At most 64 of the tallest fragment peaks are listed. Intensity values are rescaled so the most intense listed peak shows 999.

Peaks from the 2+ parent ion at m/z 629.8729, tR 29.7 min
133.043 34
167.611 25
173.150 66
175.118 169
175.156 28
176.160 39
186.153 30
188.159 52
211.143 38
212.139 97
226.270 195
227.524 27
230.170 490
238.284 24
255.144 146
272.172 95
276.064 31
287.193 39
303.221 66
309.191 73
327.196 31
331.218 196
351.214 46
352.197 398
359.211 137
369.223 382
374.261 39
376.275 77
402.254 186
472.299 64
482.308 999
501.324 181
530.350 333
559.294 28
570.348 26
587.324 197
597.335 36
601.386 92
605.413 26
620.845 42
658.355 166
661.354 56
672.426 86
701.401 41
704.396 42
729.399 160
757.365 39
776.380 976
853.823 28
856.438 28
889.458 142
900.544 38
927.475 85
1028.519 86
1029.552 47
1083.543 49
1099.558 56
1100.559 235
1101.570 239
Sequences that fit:
* [+229.1629]-ELDAAPGK[+229.1629]: confident
PTMs: a TMT 6/10/11-plex tag on the N-terminus and a TMT 6/10/11-plex tag on K8; Elemental formula: C50[13C]8H97N11[15N]2O17; Precursor mass error: -1.7 ppm; Backbone bonds with an ion: 6 of 7; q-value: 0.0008; Organism: Homo sapiens; Observed mass: 1257.731 Da
Fragment annotation: 376.275 is y1; 530.350 is y3; 601.386 is y4; 672.426 is y5; 900.544 is y7; 359.211 is b1; 472.299 is b2; 587.324 is b3; 658.355 is b4; 729.399 is b5; 331.218 is a1; 701.401 is a5; 230.170 is tag ion

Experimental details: The sample was obtained from Homo sapiens. The proteins were cleaved with trypsin. Fragmentation was carried out by HCD, with Orbitrap Fusion as the instrument.